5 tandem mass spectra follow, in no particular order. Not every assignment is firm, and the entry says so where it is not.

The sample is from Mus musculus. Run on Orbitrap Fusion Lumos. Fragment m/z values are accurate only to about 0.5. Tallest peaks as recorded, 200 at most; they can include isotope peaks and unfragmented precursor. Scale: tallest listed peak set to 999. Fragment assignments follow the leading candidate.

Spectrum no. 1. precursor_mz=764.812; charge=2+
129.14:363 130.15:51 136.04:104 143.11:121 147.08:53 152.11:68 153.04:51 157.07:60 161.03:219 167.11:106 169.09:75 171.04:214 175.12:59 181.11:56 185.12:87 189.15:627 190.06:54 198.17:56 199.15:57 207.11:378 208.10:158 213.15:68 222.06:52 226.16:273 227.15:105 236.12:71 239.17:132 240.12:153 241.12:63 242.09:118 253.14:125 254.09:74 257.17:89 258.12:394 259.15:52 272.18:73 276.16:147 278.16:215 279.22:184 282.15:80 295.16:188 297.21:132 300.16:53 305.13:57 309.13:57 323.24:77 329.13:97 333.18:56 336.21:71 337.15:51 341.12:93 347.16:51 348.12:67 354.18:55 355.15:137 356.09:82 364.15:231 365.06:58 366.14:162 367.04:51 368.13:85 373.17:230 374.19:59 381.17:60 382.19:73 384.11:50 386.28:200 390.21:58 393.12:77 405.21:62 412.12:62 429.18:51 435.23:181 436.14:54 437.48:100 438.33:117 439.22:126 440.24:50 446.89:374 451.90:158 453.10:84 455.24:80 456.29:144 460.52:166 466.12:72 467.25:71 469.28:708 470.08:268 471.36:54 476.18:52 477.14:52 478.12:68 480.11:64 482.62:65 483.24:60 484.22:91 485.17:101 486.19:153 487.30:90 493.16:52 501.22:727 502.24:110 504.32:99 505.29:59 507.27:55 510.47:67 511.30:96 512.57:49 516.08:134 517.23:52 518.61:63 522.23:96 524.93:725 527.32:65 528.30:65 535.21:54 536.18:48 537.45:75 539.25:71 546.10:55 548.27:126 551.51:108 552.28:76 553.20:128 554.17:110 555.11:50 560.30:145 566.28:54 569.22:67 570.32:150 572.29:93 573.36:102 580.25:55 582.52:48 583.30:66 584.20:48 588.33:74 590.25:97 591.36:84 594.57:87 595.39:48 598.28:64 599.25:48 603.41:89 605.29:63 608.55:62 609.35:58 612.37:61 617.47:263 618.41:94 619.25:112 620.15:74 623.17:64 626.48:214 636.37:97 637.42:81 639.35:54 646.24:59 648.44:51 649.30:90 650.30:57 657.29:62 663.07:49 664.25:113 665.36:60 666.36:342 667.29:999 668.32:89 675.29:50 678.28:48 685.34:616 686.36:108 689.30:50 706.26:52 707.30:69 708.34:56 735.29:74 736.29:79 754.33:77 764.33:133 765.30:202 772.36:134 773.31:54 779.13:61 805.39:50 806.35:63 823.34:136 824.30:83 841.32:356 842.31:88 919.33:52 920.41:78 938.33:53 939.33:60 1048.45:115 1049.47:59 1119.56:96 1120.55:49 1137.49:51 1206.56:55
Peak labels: 207.11 is y2, 493.16 is y5, 590.25 is y6, 257.17 is b2, 386.28 is b3, 501.22 is b4, 598.28 is b5, 685.34 is b6, 772.36 is b7, 939.33 is b8, 276.16 is y3-H2O, 572.29 is y6-H2O, 239.17 is b2-H2O, 240.12 is b2-NH3, 368.13 is b3-H2O, 483.24 is b4-H2O, 484.22 is b4-NH3, 580.25 is b5-H2O, 667.29 is b6-H2O, 754.33 is b7-H2O, 841.32 is b8-H3PO4, 938.33 is b9-H3PO4, 1137.49 is b11-H3PO4, 570.32 is a5, 657.29 is a6, 502.24 is b4 iso1, 686.36 is b6 iso1, 773.31 is b7 iso1, 842.31 is b8-H3PO4 iso1
Proposed peptides:
1. KQEDPSSS[Phospho]PQASTS [0.95]
Formula: C57H94N17O30P; Bond coverage: 9 of 13; Source protein: Thiamine transporter 1 (Slc19a2, Q9EQN9); Protein's organism: Mus musculus; Precursor neutral mass: 1527.609 Da; Residues whose order the peaks leave open: K1-Q2, Q10-S12, T13-S14

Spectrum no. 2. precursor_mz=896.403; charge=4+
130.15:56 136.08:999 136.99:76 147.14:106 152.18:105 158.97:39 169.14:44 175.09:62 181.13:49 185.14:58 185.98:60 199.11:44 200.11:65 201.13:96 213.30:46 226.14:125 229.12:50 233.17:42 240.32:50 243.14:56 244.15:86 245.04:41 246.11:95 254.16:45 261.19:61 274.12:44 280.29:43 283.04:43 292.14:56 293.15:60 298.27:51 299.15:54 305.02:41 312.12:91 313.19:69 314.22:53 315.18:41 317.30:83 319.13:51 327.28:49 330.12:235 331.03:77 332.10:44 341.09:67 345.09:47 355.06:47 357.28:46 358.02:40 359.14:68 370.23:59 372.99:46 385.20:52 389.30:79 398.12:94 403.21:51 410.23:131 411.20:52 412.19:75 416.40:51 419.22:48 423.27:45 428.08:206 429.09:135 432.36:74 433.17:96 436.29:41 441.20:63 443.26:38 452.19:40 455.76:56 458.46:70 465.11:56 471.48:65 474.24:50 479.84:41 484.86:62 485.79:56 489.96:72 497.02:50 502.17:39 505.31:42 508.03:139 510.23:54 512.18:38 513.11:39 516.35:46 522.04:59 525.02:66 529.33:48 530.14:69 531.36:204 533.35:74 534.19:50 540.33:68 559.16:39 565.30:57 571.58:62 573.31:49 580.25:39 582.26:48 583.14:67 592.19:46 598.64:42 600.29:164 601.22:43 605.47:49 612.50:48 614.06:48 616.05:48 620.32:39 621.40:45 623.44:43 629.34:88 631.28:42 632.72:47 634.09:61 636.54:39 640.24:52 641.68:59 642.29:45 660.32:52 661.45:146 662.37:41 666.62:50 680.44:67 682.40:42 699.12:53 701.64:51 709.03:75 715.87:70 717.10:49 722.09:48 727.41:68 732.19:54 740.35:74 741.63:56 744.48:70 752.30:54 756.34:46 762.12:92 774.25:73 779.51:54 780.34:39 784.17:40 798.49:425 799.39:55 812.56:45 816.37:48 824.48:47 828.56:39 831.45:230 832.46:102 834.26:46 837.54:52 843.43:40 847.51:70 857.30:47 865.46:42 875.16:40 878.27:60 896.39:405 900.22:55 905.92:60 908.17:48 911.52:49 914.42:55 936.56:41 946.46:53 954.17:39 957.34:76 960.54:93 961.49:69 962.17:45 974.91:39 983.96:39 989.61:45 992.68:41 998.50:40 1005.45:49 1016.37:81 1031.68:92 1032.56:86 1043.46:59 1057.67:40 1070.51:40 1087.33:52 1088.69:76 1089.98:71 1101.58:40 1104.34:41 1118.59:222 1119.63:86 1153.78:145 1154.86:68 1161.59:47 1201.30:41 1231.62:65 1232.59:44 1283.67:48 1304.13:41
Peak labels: none made
Proposed peptides: no peptide assigned
Precursor neutral mass: 3581.583 Da

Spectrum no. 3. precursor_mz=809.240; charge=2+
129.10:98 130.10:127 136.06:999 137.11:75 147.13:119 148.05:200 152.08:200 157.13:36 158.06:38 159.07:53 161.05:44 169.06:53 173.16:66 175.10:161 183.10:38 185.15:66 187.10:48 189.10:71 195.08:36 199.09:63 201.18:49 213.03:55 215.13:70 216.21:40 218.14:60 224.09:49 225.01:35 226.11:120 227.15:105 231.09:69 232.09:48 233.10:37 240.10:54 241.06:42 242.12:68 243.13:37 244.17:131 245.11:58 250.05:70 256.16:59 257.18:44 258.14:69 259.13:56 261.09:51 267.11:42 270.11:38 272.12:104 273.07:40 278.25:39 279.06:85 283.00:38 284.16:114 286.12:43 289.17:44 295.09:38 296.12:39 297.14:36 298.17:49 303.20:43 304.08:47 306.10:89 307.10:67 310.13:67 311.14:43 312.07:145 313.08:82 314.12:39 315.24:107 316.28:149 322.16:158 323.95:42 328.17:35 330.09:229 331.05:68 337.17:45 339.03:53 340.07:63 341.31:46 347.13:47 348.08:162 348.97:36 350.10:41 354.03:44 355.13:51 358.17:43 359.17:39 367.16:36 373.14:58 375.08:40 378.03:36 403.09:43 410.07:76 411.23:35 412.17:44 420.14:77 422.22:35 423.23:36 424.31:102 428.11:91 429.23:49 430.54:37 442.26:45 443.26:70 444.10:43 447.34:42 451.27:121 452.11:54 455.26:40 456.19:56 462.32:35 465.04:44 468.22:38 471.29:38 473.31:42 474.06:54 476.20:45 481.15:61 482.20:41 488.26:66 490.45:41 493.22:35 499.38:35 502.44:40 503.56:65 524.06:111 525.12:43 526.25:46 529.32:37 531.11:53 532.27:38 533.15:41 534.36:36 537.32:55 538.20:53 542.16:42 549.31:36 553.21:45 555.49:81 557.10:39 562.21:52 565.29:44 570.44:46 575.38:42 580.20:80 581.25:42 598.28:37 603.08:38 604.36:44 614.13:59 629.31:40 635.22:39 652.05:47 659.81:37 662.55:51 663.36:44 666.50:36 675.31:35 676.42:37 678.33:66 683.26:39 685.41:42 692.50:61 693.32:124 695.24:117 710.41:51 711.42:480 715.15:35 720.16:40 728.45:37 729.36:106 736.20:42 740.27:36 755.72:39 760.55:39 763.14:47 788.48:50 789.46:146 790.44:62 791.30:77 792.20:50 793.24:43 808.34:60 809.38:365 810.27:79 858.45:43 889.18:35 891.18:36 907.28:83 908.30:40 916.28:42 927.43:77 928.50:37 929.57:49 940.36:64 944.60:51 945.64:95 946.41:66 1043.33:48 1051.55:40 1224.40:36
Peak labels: 148.05 is y1, 279.06 is y2, 711.42 is y6, 420.14 is b3, 549.31 is b4, 678.33 is b5, 907.28 is b7, 130.10 is y1-H2O, 693.32 is y6-H2O, 185.15 is b2-H3PO4, 322.16 is b3-H3PO4, 695.24 is b6-H3PO4, 451.27 is y4 or b4-H3PO4, 580.20 is y5 or b5-H3PO4, 908.30 is b7 iso1
Proposed peptides:
1. S[Phospho]DHEEDNMEDGME [0.99]
Formula: C57H85N16O33PS2; Bond coverage: 6 of 12; Source protein: Zinc finger E-box-binding homeobox 2 (Zeb2, Q9R0G7); Protein's organism: Mus musculus; Precursor neutral mass: 1616.465 Da; Residues whose order the peaks leave open: S1-H3, D6-N7, M8-G11

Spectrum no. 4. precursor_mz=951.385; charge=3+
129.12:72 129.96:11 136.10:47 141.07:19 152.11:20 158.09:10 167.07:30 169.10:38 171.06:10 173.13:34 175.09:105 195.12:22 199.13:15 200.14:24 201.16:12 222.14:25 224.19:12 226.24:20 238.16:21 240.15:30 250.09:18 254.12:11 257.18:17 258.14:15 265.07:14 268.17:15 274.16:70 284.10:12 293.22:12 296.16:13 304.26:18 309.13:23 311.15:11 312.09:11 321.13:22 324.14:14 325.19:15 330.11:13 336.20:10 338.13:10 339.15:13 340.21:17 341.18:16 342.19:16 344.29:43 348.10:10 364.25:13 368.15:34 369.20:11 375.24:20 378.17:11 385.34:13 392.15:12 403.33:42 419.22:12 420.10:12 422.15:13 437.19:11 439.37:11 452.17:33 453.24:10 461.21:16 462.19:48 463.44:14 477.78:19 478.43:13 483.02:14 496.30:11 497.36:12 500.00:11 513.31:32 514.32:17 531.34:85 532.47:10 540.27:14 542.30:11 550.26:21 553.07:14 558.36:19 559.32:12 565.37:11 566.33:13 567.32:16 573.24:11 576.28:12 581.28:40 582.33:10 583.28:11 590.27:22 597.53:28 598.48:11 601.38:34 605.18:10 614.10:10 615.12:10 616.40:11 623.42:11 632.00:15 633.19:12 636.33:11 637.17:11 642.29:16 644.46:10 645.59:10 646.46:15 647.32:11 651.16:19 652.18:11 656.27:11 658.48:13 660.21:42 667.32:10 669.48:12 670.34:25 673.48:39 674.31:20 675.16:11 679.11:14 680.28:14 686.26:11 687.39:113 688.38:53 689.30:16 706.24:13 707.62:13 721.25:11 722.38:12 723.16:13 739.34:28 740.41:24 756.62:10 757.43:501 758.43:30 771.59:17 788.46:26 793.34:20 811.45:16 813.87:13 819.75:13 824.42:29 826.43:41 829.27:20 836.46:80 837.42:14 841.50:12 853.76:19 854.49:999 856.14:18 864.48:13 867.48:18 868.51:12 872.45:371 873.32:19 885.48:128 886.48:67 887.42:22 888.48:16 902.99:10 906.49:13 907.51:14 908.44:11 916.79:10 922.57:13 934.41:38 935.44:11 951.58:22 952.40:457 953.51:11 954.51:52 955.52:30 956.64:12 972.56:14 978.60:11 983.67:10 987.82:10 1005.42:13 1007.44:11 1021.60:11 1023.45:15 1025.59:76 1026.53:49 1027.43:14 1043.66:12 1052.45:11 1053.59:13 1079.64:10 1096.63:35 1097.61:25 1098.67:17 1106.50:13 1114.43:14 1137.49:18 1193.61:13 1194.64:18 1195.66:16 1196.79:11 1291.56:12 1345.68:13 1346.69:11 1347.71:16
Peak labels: 175.09 is y1, 375.24 is y3, 462.19 is y4, 590.27 is y5, 687.39 is y6, 344.29 is y6 2+, 788.46 is y7, 885.48 is y8, 200.14 is b2, 368.15 is b4, 670.34 is y6-NH3, 954.51 is y9-H3PO4, 1025.59 is y10-H3PO4, 513.31 is y10-H3PO4 2+, 1096.63 is y11-H3PO4, 550.26 is b6-NH3, 369.20 is b4 iso1, 688.38 is y6 iso1, 886.48 is y8 iso1, 955.52 is y9-H3PO4 iso1, 1026.53 is y10-H3PO4 iso1, 1097.61 is y11-H3PO4 iso1
Proposed peptides:
1. AKPAAQS[Phospho]EEETATS[Phospho]PAAS[Phospho]PTPQSAER [0.35]
2. AKPAAQS[Phospho]EEETAT[Phospho]SPAAS[Phospho]PTPQSAER [0.15]
3. AKPAAQS[Phospho]EEET[Phospho]ATSPAAS[Phospho]PTPQSAER [0.15]
4. AKPAAQSEEETAT[Phospho]S[Phospho]PAAS[Phospho]PTPQSAER [0.10]
Precursor neutral mass: 2851.133 Da

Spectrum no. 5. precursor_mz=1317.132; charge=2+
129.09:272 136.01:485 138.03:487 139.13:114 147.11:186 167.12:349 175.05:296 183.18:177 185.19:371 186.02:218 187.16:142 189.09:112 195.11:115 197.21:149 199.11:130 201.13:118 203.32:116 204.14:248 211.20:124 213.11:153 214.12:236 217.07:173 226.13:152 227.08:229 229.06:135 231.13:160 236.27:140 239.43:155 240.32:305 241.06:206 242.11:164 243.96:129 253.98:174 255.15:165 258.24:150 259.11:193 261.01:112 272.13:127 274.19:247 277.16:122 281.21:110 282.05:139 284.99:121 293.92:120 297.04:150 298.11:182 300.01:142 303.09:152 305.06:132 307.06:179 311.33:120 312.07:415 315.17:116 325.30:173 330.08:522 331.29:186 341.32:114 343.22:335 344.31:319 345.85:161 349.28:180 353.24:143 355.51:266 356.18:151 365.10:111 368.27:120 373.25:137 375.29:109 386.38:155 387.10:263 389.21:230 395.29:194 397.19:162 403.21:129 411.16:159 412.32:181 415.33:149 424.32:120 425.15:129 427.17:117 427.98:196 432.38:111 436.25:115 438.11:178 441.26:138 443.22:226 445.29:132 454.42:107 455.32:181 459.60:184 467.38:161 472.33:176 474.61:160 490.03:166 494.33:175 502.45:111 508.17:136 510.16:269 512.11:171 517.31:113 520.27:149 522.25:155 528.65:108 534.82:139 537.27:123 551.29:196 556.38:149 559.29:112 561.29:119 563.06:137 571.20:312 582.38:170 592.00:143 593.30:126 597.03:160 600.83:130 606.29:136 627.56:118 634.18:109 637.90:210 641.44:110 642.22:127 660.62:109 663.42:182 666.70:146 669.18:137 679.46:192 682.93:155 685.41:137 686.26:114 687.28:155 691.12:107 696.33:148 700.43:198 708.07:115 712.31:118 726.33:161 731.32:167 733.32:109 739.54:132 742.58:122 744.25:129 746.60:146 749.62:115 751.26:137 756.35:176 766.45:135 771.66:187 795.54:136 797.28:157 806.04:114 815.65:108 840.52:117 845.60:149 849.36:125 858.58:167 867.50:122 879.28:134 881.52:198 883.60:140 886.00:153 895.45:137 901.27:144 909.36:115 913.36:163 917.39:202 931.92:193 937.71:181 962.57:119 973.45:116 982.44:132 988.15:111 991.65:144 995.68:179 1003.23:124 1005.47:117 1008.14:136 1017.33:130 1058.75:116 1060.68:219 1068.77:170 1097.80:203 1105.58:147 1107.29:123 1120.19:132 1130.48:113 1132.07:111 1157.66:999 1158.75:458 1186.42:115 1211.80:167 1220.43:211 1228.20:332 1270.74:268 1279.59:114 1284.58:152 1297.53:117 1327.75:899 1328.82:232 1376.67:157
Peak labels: 175.05 is y1, 272.13 is y2, 343.22 is y3, 472.33 is y4, 571.20 is y5, 700.43 is y6, 973.45 is y9, 1060.68 is y10, 1157.66 is y11, 1270.74 is y12, 1327.75 is y13, 895.45 is b8, 197.21 is b2-H2O, 726.33 is b7-H3PO4, 1005.47 is b9-H2O, 982.44 is b10-H3PO4, 1158.75 is y11 iso1, 1328.82 is y13 iso1
Proposed peptides:
1. TLS[Phospho]PSEEAQGLLGLPSMAAEVEAPR [0.55]
2. T[Phospho]LSPSEEAQGLLGLPSMAAEVEAPR [0.35]
3. TLSPS[Phospho]EEAQGLLGLPSMAAEVEAPR [0.10]
Source protein: 3',5'-cyclic-AMP phosphodiesterase 4A (Pde4a, O89084); Protein's organism: Mus musculus; Precursor neutral mass: 2632.249 Da